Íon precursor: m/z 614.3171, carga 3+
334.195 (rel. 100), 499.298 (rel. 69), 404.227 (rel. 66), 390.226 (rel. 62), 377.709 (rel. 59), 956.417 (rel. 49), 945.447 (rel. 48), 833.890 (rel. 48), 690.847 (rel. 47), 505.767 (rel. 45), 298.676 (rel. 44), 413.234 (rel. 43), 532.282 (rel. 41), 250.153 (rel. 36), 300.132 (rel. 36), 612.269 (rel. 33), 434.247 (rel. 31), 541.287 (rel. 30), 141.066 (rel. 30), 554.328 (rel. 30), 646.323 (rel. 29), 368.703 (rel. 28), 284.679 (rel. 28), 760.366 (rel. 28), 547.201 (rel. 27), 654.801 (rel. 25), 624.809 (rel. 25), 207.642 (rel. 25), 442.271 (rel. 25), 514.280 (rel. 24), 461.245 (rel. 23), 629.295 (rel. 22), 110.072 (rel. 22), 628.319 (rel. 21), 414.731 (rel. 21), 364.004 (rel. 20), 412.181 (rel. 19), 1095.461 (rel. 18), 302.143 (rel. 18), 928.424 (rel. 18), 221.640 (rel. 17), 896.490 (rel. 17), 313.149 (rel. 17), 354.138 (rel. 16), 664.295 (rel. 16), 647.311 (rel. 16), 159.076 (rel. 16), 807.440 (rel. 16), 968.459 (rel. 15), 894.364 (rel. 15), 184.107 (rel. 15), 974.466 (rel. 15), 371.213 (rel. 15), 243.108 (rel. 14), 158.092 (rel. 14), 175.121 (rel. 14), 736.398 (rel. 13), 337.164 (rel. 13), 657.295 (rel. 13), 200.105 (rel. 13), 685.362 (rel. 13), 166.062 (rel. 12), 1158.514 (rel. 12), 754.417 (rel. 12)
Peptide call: (tmtpro)-HGPASAANANNAGAASR
P(correct): 99%
Next best: none
Mods: a TMTpro tag on the N-terminus
Chemical formula: C68[13C]7H122N26[15N]2O26
Calculated mass: 1839.9261 Da
Precursor error: +1.9 ppm
Intensity explained: 58%
Taxon: Homo sapiens
Measured neutral mass: 1839.929 Da
Peak annotations: 334.195 = b4 2+, 499.298 = b2, 404.227 = y4, 377.709 = b5 2+, 945.447 = y10, 690.847 = b12 2+, 505.767 = b8 2+, 298.676 = b3 2+, 413.234 = b6 2+, 532.282 = y6, 250.153 = b2 2+, 541.287 = b9 2+, 141.066 = internal-AS-H2O, 646.323 = y7, 368.703 = b5-H2O 2+, 760.366 = y8, 442.271 = b1, 461.245 = y5, 629.295 = y7-NH3, 110.072 = immonium H, 628.319 = y7-H2O, 928.424 = y10-NH3, 221.640 = b1 2+, 896.490 = b7, 313.149 = internal-GPAS, 159.076 = internal-AS, 807.440 = b6-H2O, 243.108 = internal-NAG, 158.092 = y1-NH3, 175.121 = y1, 736.398 = b5-H2O, 754.417 = b5

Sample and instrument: Sample: Homo sapiens. Sample conditions: run type: fraction series; material: spinal cord tissue; extract: high-pH reversed-phase peptide fraction; fraction: 56. The digest was prepared with trypsin. Run on Orbitrap Astral, fragmented with HCD.